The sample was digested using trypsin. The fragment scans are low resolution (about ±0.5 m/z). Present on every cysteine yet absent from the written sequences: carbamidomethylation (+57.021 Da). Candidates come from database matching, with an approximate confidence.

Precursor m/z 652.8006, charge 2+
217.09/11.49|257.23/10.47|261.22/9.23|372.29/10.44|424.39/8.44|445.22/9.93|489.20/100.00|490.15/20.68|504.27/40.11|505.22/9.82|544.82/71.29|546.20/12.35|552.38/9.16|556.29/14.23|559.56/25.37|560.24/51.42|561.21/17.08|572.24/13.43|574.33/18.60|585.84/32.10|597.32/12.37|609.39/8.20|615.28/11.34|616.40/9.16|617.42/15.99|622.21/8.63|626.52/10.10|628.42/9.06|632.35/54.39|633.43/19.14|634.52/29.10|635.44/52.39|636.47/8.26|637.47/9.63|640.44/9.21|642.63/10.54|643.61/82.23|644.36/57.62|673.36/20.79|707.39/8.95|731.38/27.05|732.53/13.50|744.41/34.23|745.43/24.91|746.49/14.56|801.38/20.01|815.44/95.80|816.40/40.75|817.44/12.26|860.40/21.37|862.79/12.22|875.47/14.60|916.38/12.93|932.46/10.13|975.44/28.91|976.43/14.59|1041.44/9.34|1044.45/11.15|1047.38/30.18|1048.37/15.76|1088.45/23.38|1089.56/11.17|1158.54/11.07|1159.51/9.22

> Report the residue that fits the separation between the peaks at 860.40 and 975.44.
The gap amounts to 115.04; the matching residue is aspartate (D) at residue mass 115.03.

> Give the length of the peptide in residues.
Residue count: 11.

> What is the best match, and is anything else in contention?
1) SELDEVQDQNK, probability 99%

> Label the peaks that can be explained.
261.22,y2
504.27,y4
632.35,y5
731.38,y6
860.40,y7
975.44,y8
1088.45,y9
544.82,y9(2+)
609.39,y10(2+)
217.09,b2
445.22,b4
574.33,b5
673.36,b6
801.38,b7
916.38,b8
1044.45,b9
1158.54,b10
615.28,y5-NH3
556.29,b5-H2O
643.61,precursor-H2O(2+)
505.22,y4 iso1
633.43,y5 iso1
732.53,y6 iso1
976.43,y8 iso1
1089.56,y9 iso1
1159.51,b10 iso1

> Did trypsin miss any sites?
The peptide contains none.

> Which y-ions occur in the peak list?
y2, y4, y5, y6, y7, y8, y9 and y10.

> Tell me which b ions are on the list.
b2, b4, b5, b6, b7, b8, b9 and b10.

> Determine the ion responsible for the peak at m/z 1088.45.
The signal at m/z 1088.45 is annotated y9: the last 9 residues (LDEVQDQNK), charge 1+.